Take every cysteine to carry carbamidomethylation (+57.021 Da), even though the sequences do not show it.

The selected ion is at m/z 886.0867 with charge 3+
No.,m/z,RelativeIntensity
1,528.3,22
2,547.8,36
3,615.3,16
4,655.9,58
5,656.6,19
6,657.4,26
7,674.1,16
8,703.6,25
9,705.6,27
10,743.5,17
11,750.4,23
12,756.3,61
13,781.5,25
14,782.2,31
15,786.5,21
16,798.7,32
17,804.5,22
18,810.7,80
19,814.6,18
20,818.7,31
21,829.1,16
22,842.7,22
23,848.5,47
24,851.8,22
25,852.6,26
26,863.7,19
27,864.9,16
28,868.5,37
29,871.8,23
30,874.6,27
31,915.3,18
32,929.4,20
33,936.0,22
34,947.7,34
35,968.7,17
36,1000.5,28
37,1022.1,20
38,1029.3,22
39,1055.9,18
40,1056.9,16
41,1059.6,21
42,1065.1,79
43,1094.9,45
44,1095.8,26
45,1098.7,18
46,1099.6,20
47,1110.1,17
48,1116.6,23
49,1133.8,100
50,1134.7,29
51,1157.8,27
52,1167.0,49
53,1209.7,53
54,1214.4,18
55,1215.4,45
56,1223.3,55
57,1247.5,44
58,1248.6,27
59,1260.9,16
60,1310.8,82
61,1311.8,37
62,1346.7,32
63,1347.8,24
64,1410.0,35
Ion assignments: 703.6: y6, 818.7: y7 +D, 947.7: y8 +E, 1094.9: y9 +F, 1209.7: y10 +D, 1310.8: y11 +T, 655.9: y11(2+), 1410.0: y12 +V, 705.6: y12(2+), 814.6: y14(2+) +SM, 871.8: y15(2+) +N, 936.0: y16(2+) +E, 1000.5: y17(2+) +E, 1065.1: y18(2+) +E, 1133.8: y19(2+) +H, 756.3: y19(3+), 1215.4: y20(2+) +Y, 810.7: y20(3+), 848.5: y21(3+) +N, 528.3: b4, 657.4: b5 +E, 786.5: b6 +E, 1116.6: b9 +ENS, 1346.7: b11 +MV, 674.1: b11(2+), 782.2: b13(2+) +TD, 1167.0: b19(2+), 1223.3: b20(2+) +L, 1098.7: b9-18, 968.7: b16-18(2+), 1157.8: b19-18(2+), 1214.4: b20-18(2+), 1095.8: y9 iso1, 1311.8: y11 iso1, 1347.8: b11 iso1
Peptide call: LNYHEEENSMVTDFEDLK(+8.01)ELGK(+8.01), 0.99
Elemental formula: C102[13C]12H174N24[15N]4O42S
Monoisotopic mass: 2655.2345 Da
Mass error: +1.4 ppm
Explained intensity: 67%
Cleavages seen: 18 of 21
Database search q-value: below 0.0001
Order taken from the database: L17-E19, G21-K22

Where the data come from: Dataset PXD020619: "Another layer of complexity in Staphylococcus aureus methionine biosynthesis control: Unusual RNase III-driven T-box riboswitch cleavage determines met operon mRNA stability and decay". The sample originates from Staphylococcus aureus subsp. aureus str. Newman. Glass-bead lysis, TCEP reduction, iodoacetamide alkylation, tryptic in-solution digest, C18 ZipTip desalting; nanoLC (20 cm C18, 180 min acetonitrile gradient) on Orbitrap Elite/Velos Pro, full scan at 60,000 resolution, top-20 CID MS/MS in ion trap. Proteolytic enzyme: trypsin. Precursor fragmentation: CID. Fragments were measured at unit resolution, so match them within 0.5 m/z.